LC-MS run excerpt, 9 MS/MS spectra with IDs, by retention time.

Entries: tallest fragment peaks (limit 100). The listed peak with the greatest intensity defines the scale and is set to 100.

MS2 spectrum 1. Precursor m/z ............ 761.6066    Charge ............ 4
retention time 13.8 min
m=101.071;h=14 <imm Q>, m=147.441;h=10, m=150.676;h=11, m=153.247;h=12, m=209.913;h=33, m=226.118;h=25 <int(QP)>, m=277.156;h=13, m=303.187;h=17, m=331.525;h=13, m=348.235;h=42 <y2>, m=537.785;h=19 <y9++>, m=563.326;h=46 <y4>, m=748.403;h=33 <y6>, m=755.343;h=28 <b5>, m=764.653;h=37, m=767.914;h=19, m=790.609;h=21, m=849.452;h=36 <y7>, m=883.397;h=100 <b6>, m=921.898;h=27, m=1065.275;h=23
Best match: [+144.1021]-HSQEEQPQM[+15.9949]GQSQGEQPQTGQSQGK[+144.1021] (highly likely)
Matched intensity: 59%
Order taken from the database: H1-E5, P7-Q16, P17-Q18, G20-Q21, S22-Q23, G24-K25

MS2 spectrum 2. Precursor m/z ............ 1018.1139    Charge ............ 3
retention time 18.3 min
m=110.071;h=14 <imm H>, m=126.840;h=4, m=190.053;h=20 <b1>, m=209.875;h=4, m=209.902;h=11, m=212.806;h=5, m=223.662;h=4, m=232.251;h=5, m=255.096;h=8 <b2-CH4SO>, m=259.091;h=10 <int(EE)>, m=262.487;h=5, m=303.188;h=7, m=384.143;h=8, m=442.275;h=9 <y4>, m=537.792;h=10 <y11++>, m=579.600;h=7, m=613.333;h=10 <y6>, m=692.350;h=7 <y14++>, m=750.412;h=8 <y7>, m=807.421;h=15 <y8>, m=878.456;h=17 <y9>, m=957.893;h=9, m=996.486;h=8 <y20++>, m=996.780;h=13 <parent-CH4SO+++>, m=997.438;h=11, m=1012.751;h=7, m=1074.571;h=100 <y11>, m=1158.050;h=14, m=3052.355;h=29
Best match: [+42.0106]-M[+15.9949]EEYQGQHGHAVDEHGDPVAGHGNPVAR (highly likely)
Matched intensity: 65%
Order taken from the database: E2-H8, G9-E14, H15-D17, P18-V19, G23-N24, P25-R28

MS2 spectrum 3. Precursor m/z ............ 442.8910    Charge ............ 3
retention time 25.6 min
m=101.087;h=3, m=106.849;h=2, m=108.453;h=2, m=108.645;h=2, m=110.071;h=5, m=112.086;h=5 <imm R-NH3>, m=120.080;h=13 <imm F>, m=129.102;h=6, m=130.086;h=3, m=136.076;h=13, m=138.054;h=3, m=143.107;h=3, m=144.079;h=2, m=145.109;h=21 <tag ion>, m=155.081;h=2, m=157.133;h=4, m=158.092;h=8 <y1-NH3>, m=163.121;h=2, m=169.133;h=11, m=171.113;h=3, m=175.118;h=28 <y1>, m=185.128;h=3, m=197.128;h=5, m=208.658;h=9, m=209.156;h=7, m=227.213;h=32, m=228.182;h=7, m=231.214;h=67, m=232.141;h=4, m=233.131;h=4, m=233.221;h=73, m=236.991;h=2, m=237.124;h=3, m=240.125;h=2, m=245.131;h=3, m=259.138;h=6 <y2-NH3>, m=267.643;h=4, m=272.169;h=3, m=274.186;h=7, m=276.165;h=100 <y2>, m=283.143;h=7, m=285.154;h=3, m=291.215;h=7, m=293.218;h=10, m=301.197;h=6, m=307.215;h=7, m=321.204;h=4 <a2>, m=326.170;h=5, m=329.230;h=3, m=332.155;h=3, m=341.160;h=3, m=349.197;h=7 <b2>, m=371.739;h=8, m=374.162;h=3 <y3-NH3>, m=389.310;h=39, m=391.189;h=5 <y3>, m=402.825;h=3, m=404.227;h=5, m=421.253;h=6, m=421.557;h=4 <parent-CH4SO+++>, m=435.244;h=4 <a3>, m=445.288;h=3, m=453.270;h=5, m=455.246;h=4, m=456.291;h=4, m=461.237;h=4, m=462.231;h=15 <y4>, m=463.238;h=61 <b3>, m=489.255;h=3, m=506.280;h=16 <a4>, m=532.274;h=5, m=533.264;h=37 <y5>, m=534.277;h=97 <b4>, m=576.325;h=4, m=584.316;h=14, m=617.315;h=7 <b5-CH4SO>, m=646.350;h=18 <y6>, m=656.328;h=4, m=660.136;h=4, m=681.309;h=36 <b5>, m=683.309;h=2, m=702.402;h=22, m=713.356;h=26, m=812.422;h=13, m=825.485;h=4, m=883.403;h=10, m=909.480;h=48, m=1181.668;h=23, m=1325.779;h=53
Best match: [+144.1021]-GFNAM[+15.9949]IAADTR (almost certain)
Matched intensity: 43%
Order taken from the database: G1-F2
Probable co-eluting peptide: [+144.1021]-K[+144.1021]PVEYFVR (3+, m/z 442.60): y2 274.186, y3 421.253, y4 584.316, y5 713.356, y6 812.422, y7 909.480

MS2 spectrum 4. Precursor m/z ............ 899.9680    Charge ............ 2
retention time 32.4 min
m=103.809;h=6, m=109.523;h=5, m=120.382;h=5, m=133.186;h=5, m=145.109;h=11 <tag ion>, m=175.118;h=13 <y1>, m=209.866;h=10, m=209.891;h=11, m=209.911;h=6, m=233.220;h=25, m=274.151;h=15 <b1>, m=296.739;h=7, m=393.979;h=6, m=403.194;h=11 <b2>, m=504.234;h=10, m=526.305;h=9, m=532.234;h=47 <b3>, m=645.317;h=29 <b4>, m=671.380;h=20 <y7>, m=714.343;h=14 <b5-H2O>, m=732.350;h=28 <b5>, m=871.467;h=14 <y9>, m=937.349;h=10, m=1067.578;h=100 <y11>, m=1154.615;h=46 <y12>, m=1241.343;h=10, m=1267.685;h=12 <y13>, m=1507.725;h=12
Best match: [+144.1021]-EEELSPVAEGAPVTAR (almost certain)
Matched intensity: 73%
Order taken from the database: P6-V7, A8-E9, G10-A15

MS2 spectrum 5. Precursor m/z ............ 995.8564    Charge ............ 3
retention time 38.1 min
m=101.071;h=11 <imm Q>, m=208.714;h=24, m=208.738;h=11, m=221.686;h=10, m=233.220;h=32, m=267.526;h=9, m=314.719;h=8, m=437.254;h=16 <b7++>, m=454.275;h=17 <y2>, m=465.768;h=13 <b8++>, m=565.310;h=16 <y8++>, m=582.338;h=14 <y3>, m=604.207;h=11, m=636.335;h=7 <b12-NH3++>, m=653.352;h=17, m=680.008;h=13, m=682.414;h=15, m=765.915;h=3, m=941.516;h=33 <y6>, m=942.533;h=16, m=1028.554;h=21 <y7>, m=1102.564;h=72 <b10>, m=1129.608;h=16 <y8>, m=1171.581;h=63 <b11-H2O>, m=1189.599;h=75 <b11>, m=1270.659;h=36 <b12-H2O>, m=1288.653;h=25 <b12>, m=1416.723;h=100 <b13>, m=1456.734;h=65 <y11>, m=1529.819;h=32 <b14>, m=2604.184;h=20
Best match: [+144.1021]-K[+144.1021]AAGAGEGGDSVQLPTETSPYVQYK[+144.1021] (almost certain)
Matched intensity: 77%
Order taken from the database: K1-E7, G9-D10, P15-E17, P20-V22, Y24-K25

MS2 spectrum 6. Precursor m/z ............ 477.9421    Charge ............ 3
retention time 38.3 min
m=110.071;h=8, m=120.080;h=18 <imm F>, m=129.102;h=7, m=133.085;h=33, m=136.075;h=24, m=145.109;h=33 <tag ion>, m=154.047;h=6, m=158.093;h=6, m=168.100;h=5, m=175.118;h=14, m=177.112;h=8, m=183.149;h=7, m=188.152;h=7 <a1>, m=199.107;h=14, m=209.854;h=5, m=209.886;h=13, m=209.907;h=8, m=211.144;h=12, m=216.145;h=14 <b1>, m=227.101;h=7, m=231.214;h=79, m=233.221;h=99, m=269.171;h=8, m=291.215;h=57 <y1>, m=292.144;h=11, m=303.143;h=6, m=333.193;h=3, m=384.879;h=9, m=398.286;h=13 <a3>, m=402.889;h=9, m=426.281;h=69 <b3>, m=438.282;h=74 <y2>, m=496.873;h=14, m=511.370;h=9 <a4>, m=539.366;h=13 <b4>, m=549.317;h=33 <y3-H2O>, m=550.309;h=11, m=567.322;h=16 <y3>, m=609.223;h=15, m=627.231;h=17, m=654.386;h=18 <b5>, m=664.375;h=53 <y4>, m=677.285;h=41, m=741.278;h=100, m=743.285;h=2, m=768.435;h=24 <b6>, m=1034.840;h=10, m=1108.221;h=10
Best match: [+144.1021]-APLIDNPEFK[+144.1021] (almost certain)
Matched intensity: 42%
Order taken from the database: P2-L3

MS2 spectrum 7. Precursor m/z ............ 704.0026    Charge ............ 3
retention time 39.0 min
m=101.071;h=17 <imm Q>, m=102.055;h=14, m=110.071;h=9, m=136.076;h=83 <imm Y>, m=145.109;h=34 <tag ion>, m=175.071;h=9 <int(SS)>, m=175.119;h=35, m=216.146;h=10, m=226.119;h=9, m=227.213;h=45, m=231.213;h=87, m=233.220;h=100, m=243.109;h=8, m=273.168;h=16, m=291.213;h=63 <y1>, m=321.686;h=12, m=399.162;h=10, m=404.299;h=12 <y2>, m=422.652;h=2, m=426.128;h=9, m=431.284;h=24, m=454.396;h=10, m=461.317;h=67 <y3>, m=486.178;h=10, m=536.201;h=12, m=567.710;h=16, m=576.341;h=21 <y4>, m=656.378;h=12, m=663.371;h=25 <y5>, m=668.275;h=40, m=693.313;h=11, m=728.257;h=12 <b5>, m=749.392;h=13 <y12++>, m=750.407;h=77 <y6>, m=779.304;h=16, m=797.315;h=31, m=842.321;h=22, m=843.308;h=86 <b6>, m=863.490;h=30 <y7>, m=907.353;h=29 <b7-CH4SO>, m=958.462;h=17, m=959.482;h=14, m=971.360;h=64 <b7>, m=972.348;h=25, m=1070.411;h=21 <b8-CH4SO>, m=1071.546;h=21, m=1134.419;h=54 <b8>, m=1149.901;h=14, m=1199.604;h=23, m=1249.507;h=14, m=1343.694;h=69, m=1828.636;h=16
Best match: [+144.1021]-M[+15.9949]SSM[+15.9949]DDQYLLSSDGLK[+144.1021] (almost certain)
Matched intensity: 48%
Order taken from the database: M1-M4

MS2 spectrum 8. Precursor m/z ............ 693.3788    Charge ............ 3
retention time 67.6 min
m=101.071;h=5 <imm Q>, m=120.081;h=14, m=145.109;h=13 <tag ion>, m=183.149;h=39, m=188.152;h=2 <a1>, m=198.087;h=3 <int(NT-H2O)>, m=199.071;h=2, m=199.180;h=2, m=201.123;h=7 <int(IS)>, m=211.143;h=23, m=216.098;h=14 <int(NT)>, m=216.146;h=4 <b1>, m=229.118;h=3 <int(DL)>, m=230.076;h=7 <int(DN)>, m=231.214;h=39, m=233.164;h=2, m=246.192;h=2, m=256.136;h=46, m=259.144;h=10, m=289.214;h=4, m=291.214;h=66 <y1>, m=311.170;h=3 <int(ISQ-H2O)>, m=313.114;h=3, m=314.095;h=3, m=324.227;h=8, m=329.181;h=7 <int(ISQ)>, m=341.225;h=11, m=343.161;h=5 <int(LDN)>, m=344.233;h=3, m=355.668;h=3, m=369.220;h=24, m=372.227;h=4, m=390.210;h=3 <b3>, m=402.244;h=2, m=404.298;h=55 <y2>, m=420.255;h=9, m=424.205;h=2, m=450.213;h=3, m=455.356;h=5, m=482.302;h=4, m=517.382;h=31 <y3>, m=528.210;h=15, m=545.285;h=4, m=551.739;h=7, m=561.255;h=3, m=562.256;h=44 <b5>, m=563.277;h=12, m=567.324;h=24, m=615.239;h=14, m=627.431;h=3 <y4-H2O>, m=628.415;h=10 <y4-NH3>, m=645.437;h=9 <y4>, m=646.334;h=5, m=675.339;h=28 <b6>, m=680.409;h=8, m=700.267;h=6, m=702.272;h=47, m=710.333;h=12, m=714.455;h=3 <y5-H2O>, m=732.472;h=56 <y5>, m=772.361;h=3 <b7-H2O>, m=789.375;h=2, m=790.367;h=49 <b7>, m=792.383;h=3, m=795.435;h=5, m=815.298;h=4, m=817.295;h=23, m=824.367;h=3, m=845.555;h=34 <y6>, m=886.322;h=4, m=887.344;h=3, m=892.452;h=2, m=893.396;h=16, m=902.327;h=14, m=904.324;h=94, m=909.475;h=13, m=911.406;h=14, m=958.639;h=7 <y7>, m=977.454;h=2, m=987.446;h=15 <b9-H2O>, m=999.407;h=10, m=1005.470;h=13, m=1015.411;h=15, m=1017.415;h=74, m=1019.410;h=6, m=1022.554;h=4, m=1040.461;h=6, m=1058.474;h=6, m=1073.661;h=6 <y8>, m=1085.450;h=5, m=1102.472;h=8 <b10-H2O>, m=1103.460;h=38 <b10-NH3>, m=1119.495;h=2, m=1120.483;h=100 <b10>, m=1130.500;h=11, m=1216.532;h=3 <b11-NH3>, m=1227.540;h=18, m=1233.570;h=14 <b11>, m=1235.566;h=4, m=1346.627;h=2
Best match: [+144.1021]-ASSGDLDNTDIISQILK[+144.1021] (almost certain)
Matched intensity: 45%
Order taken from the database: G4-D5, N8-T9
Probable co-eluting peptide: [+144.1021]-AM[+15.9949]SIM[+15.9949]NSFINDIFEK[+144.1021] (3+, m/z 694.02): y2 420.255, b3 450.213, y3 567.324, y4 680.409, b5 710.333, y5 795.435, y6 909.475, b7 911.406, y7 1022.554, b8 1058.474

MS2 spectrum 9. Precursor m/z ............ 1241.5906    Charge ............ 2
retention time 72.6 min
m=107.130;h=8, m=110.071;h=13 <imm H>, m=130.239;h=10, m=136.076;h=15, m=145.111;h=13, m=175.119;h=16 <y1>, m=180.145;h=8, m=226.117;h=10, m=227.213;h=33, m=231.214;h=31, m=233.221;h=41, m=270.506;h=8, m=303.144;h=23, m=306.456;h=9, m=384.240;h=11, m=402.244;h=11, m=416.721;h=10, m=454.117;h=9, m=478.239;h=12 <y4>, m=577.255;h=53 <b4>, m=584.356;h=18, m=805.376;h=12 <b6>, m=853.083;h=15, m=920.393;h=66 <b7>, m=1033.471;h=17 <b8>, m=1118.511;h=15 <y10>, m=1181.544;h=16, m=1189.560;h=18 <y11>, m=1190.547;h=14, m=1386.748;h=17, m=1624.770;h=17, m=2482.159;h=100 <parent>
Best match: [+144.1021]-ESTDVEDLFIAHISGMDTMAR (highly likely)
Matched intensity: 48%
Order taken from the database: E1-D4, V5-E6, F9-I10, H12-D17, T18-A20

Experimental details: The study covers Triticum aestivum and Triticum turgidum subsp. durum. Sample details: material: wholemeal flour (grain); extract: total extractable protein (50% 1-propanol, Tris-HCl, DTT), tryptic peptides; itraq mix: control cultivar (114, 116) and ATI-silenced line (115, 117). The digestion used trypsin. The instrument was Q Exactive HF.